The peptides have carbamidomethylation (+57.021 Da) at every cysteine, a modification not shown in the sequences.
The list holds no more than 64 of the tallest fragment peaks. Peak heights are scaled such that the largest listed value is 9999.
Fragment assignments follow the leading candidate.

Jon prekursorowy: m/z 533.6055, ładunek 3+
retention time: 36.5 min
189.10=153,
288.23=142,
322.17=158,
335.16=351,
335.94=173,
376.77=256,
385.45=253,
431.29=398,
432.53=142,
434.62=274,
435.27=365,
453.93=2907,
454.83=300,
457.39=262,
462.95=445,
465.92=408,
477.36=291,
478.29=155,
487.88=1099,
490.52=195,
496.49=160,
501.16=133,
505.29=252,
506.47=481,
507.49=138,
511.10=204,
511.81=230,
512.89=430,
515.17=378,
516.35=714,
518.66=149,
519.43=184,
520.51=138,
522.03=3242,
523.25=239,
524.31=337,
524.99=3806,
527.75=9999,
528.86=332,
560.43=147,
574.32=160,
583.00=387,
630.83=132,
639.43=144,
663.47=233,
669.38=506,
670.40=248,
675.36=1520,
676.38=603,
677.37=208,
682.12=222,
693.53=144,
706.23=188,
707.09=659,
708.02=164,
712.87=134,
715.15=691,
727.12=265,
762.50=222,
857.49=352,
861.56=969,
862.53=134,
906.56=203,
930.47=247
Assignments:
y3 +LM(+15.99)R	435.27
y4 +S	522.03
y5 +F	669.38
y8^2 +PGT	462.95
b6	675.36
b9 +PGT	930.47
b9^2	465.92
b11^2 +FS	583.00
y4-NH3	505.29
y8-H2O^2	453.93
precursor-H2O^3	527.75
y5 M+1	670.40
b6 M+1	676.38
Proposed sequence: KVANFDPGTFSLM(+15.99)R (confidence 0.99)
Modifications: oxidation on M13 | Chemical formula: C71H111N19O21S | Monoisotopic mass: 1597.7923 Da | Intensity explained: 54% | Bond coverage: 4 of 13 | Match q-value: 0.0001 | Measured neutral mass: 1597.795 Da | Order taken from the database: K1-D6, P7-T9, L12-R14

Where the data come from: Conditions of this sample: run type: standard; material: synthetic tryptic peptide pool. The instrument in this experiment was Orbitrap Fusion ETD; ions were fragmented by CID. Low-resolution MS/MS; allow 0.5 m/z on fragment masses. The peptides are synthetic standards.